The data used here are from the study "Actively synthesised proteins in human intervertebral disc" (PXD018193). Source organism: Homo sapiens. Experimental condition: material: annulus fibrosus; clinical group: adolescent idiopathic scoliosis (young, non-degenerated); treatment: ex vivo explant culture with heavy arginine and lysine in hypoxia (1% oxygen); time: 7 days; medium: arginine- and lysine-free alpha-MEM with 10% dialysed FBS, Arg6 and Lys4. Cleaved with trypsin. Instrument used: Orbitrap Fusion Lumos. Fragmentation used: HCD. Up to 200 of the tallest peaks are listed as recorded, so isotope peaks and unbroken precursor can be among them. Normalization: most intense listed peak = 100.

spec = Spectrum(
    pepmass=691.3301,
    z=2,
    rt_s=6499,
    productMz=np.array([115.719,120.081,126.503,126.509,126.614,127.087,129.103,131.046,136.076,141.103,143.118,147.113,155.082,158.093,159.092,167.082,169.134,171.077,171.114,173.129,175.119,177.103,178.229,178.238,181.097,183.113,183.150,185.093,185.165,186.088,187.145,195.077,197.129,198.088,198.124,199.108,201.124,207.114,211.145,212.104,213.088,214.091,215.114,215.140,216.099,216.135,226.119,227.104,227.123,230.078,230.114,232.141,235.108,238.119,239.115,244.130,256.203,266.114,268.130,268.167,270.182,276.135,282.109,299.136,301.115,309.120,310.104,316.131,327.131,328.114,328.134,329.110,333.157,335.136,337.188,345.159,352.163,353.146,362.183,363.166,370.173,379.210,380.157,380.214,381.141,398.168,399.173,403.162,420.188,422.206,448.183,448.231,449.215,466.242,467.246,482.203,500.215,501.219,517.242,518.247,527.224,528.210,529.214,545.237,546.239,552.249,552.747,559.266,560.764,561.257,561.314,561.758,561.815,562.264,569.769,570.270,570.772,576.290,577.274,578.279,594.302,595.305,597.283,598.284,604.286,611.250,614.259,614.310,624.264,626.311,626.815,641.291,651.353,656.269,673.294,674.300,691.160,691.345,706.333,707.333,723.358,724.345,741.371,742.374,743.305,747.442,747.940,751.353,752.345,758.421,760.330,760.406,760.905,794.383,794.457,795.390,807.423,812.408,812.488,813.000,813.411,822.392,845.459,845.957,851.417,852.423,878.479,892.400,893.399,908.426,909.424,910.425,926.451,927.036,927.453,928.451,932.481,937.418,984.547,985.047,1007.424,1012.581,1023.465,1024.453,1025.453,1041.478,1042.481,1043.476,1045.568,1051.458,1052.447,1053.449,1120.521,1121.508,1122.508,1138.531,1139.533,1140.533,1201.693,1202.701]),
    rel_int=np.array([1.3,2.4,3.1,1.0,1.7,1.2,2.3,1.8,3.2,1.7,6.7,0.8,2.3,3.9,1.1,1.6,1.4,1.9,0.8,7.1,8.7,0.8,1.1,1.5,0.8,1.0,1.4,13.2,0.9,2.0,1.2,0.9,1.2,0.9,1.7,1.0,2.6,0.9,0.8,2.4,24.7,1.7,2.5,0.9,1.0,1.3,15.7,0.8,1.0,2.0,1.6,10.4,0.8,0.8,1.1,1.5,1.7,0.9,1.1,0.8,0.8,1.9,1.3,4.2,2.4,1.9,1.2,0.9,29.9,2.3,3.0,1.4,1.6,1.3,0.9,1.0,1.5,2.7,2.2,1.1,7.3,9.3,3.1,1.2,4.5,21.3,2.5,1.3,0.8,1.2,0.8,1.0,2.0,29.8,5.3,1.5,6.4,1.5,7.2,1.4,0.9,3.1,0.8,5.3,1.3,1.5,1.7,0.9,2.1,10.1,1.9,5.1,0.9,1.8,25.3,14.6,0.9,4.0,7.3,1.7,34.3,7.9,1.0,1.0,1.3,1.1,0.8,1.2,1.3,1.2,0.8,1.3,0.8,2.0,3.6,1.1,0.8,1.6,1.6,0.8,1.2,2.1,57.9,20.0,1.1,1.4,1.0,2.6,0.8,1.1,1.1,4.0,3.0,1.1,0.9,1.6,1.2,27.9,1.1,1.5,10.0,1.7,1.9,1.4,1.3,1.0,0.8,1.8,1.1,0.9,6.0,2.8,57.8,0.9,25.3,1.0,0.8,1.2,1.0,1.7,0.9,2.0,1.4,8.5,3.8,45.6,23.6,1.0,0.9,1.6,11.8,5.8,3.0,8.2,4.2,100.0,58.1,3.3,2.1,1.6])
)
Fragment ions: 120.081 [immonium F] | 131.046 [b1] | 158.093 [y1-17] | 175.119 [y1] | 183.150 [IP-28 internal] | 185.093 [PD-28 internal] | 186.088 [NA internal] | 198.088 [QS-18 internal] | 207.114 [SF-28 internal] | 211.145 [IP internal] | 213.088 [PD internal] | 214.091 [PD internal isotope] | 215.114 [y2-17] | 216.099 [QS internal] | 216.135 [a2] | 226.119 [b2-18] | 227.123 [b2-18 isotope] | 230.078 [DN internal] | 232.141 [y2] | 235.108 [SF internal] | 244.130 [b2] | 276.135 [FQ internal] | 301.115 [DNA internal] | 327.131 [PDN internal] | 328.134 [PDN internal isotope] | 333.157 [NAF internal] | 345.159 [FQS-18 internal] | 362.183 [y3-17] | 363.166 [FQS internal] | 379.210 [y3] | 380.214 [y3 isotope] | 398.168 [PDNA internal] | 399.173 [PDNA internal isotope] | 420.188 [QSFG internal] | 448.183 [DNAF internal] | 448.231 [y4-18] | 449.215 [y4-17] | 466.242 [y4] | 467.246 [y4 isotope] | 545.237 [PDNAF internal] | 546.239 [PDNAF internal isotope] | 552.249 [b5-18] | 560.764 [y10-18^2] | 561.257 [y10-17^2] | 561.758 [y10-17^2 isotope] | 562.264 [y10-17^2 2nd isotope] | 569.769 [y10^2] | 570.270 [y10^2 isotope] | 570.772 [y10^2 2nd isotope] | 576.290 [y5-18] | 577.274 [y5-17] | 578.279 [y5-17 isotope] | 594.302 [y5] | 595.305 [y5 isotope] | 624.264 [b6-17] | 626.311 [y11^2] | 626.815 [y11^2 isotope] | 641.291 [b6] | 673.294 [PDNAFQ internal] | 674.300 [PDNAFQ internal isotope] | 723.358 [y6-18] | 724.345 [y6-17] | 741.371 [y6] | 742.374 [y6 isotope] | 812.408 [y7] | 813.411 [y7 isotope] | 909.424 [y8-17] | 910.425 [y8-17 isotope] | 926.451 [y8] | 927.453 [y8 isotope] | 928.451 [y8 2nd isotope] | 1023.465 [y9-18] | 1024.453 [y9-17] | 1025.453 [y9-17 isotope] | 1041.478 [y9] | 1042.481 [y9 isotope] | 1043.476 [y9 2nd isotope] | 1120.521 [y10-18] | 1121.508 [y10-17] | 1122.508 [y10-17 isotope] | 1138.531 [y10] | 1139.533 [y10 isotope] | 1140.533 [y10 2nd isotope]
Best candidate: [+43.0058]-SIPDNAFQSFGR 0.85
Intensity explained: 79%; Bonds covered: 11 of 11; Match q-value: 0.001; Protein match: Chondroadherin (CHAD, O15335); Position in protein: 233-244; Protein's organism: Homo sapiens; Observed mass: 1380.646 Da